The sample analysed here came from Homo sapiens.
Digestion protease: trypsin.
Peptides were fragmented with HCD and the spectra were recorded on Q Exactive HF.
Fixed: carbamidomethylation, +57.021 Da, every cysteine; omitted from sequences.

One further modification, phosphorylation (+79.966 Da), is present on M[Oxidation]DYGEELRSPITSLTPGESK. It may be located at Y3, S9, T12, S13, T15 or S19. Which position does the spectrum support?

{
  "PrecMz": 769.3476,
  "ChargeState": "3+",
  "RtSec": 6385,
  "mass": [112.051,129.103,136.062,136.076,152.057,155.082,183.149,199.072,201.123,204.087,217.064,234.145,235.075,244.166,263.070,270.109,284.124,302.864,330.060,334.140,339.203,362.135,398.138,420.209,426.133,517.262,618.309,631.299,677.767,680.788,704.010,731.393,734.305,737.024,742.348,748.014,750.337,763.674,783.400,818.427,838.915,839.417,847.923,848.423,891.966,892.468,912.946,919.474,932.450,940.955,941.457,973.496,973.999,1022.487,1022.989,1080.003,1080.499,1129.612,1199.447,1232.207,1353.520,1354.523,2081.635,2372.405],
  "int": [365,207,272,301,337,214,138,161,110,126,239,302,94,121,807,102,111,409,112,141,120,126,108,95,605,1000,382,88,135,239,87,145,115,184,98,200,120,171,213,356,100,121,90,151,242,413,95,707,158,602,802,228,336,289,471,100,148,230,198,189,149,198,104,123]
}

Assigned site S9: M[Oxidation]DYGEELRS[Phospho]PITSLTPGESK. Checked against y9 at 919.474 and y11 at 1129.612: S9 fits, no fit for T12. y8 at 818.427, y9 at 919.474 and y11 at 1129.612 will fit S9 but will not fit S13. The ions b3 at 426.133, y14^2 at 783.400 and y17^2 at 940.955 fit S9 and not Y3.

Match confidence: confident
Marked peaks: 234.15 y2, 420.21 y4, 517.26 y5, 618.31 y6, 731.39 y7, 818.43 y8, 919.47 y9, 1129.61 y11, 783.40 y14^2, 847.92 y15^2, 940.96 y17^2, 1022.49 y18^2, 1080.00 y19^2, 263.07 b2, 426.13 b3, 129.10 y1-H2O, 838.92 y15-H2O^2, 839.42 y15-NH3^2, 891.97 y17-H3PO4^2, 932.45 y17-NH3^2, 973.50 y18-H3PO4^2, 199.07 b2-CH4SO, 362.14 b3-CH4SO, 235.08 a2, 398.14 a3, 748.01 prec-CH4SO^3, 763.67 prec-NH3^3, 155.08 int. PG, 201.12 int. SL, 284.12 int. PGE, 136.08 imm Y, 848.42 y15^2 iso1, 892.47 y17-H3PO4^2 iso1, 941.46 y17^2 iso1, 974.00 y18-H3PO4^2 iso1, 1022.99 y18^2 iso1, 1080.50 y19^2 iso1